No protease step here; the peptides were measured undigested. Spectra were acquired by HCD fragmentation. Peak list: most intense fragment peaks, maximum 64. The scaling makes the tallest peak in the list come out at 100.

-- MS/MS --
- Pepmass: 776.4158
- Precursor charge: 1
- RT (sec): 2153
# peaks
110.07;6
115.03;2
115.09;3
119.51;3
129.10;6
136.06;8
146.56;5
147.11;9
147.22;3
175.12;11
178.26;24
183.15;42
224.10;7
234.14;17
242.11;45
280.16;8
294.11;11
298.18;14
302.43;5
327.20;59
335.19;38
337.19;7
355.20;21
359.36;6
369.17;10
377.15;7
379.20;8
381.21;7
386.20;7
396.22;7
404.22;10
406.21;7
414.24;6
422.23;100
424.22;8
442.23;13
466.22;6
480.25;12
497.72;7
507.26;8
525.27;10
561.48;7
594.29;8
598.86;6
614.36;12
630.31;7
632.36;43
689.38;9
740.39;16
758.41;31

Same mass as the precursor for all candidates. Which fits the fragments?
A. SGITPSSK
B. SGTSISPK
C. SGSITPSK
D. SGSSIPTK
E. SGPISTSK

E. b and y ion matches: 5 for A, 4 for B, 5 for C, 4 for D and 10 for E.

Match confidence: secure, 99%
Fragment annotation:
ion	m/z
y_4	422.23
a_4	327.20
b_3	242.11
y_6	632.36
y_3	335.19
p-18	758.41
b_4	355.20
y_2	234.14
int PIS	298.18
b_5	442.23
y_4-18	404.22
b_6-18	525.27
y_1	147.11
y_7	689.38
b_5-18	424.22
b_4-18	337.19
b_7	630.31
a_5	414.24
y_1-18	129.10